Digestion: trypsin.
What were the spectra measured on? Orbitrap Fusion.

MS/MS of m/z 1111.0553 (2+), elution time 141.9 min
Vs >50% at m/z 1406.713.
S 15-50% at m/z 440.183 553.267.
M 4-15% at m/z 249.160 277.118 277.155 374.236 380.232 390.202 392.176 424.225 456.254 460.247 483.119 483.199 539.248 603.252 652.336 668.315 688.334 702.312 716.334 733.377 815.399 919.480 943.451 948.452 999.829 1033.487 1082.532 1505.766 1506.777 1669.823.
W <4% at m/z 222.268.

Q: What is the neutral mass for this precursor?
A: 2220.096 Da, which is the difference m/z − 1.00728 multiplied by 2.

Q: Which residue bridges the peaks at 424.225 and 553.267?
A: Measured gap 129.042 versus residue mass 129.043: a match to glutamate (E).

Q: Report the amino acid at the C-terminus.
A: That is lysine (K).

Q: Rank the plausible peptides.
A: YIFEYVPNLYSVTEENLK - high

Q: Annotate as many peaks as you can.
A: 1406.71 is y12; 553.27 is b4; 440.18 is internal-FEY; 277.12 is internal-FE; 1506.78 is y13 isotope; 716.33 is b5; 277.16 is b2; 249.16 is a2; 815.40 is b6; 1505.77 is y13; 919.48 is y8; 1082.53 is y9; 733.38 is y6; 688.33 is a5; 539.25 is internal-FEYV; 390.20 is internal-IFE; 424.23 is b3; 374.24 is y3

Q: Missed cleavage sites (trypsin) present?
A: None.